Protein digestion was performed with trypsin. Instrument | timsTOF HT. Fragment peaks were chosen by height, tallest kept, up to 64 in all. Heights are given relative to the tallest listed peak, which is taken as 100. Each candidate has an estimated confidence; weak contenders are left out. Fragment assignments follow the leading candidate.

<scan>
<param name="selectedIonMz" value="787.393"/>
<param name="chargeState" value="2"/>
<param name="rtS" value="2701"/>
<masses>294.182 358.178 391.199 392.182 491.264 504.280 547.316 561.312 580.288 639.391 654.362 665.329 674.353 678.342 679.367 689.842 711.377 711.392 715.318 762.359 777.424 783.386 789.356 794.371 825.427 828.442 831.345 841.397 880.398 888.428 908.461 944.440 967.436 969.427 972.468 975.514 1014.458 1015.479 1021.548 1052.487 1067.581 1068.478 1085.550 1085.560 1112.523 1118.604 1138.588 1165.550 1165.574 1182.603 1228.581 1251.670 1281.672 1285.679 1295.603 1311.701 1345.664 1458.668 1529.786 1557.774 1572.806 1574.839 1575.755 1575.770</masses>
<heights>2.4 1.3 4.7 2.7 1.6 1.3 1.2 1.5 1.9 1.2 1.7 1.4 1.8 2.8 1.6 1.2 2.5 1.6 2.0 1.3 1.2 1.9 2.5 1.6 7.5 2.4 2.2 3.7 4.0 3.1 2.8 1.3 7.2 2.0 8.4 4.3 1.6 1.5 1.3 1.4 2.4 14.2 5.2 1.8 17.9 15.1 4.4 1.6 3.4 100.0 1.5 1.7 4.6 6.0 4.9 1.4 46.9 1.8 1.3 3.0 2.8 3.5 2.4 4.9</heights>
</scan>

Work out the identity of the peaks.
[(294.182, "y2"), (654.362, "y5"), (711.377, "y6"), (825.427, "y7"), (972.468, "y8"), (1085.550, "y9"), (1182.603, "y10"), (1345.664, "y11"), (392.182, "b3"), (908.461, "y8-CH4SO"), (1021.548, "y9-CH4SO"), (1118.604, "y10-CH4SO"), (1165.574, "y10-NH3"), (1281.672, "y11-CH4SO"), (358.178, "int. PIM[Oxidation]")]

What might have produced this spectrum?
EVYPIM[Oxidation]NGNFVFK
Reliability: confident
Runners-up: n/a
Further peaks fit a co-eluting peptide: IYNLTSSDWVMSR, 2+, precursor 786.38. Ions: b3 391.199, b4 504.280, y5 678.342, y7 880.398, y8 967.436, y9 1068.478, y11 1295.603, y12 1458.668